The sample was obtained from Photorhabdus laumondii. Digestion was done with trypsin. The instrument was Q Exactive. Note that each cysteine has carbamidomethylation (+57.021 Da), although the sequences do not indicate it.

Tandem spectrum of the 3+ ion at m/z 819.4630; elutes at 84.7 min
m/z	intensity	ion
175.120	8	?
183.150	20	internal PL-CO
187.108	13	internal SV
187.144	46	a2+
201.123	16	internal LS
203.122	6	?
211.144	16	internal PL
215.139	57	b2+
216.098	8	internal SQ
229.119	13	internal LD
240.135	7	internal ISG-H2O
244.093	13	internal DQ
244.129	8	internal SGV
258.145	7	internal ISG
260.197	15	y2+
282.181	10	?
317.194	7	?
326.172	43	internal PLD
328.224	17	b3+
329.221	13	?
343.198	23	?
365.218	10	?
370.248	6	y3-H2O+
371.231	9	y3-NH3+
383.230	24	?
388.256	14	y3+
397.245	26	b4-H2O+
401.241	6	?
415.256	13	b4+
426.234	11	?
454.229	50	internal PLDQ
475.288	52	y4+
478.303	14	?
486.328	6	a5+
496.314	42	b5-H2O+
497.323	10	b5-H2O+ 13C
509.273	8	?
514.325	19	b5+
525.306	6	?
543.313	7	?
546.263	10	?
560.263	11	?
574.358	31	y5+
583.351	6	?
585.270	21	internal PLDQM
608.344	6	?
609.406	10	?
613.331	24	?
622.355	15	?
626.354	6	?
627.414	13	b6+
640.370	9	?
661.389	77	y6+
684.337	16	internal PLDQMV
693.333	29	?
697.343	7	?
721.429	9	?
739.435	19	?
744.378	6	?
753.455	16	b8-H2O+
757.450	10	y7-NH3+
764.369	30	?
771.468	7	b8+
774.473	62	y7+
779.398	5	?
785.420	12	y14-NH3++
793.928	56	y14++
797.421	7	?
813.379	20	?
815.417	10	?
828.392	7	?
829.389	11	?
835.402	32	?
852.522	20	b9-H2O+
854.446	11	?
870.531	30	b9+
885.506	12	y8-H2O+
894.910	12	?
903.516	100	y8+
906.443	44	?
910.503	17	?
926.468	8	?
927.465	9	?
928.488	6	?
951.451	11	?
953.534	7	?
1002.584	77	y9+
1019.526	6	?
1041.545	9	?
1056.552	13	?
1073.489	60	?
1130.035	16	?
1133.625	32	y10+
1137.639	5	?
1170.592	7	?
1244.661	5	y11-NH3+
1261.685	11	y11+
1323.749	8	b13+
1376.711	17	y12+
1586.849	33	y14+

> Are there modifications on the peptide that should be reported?
No, nothing to report.

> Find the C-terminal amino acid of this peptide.
Lysine [K].

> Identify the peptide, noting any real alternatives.
1) TLLSVISGVPLDQMVELSVSQLK (99%)
Probably co-isolated: RVEIDPSLMEDDKEMLEDLIAAAFNDAAR, 4+, precursor 820.15. Ions: y1+ = 175.120 | y3+ = 317.194 | y5+ = 546.263 | b5+ = 613.331 | y6+ = 693.333 | y7+ = 764.369 | b7+ = 797.421 | y8+ = 835.402 | y9+ = 906.443 | b8+ = 910.503 | y10+ = 1019.526 | b9+ = 1041.545 | b10+ = 1170.592